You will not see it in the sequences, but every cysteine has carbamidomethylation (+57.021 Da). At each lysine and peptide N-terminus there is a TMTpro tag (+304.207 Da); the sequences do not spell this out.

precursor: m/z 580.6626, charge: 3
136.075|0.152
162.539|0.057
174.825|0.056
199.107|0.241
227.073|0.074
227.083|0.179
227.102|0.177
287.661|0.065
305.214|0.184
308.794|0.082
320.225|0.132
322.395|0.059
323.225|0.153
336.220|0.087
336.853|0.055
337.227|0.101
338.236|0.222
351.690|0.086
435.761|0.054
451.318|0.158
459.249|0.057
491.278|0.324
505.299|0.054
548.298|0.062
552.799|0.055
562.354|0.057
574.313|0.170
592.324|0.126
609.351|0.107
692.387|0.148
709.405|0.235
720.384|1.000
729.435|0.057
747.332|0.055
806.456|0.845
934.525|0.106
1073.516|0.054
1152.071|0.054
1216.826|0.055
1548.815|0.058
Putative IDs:
1) GETQLTPEEK: 99%
Modifications: only the fixed ones; Molecular formula: C63[13C]14H128N14[15N]4O26; Intensity explained: 61%; Bonds covered: 6 of 9; Neutral mass: 1738.966 Da; Order not fixed by the main ion series: G1-E2, L5-T6
Ions assigned: 199.107 internal TP | 227.102 internal PE | 305.214 whole tag | 451.318 y1 | 491.278 b2 | 562.354 y2-H2O | 574.313 b3-H2O | 592.324 b3 | 692.387 a4 | 709.405 y3 | 720.384 b4 | 806.456 y4

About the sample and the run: Digestion enzyme: trypsin. Instrument for these spectra: Orbitrap Exploris 480. Peaks come from MaxQuant's processed lists, in which most multiply charged fragments are given as 1+.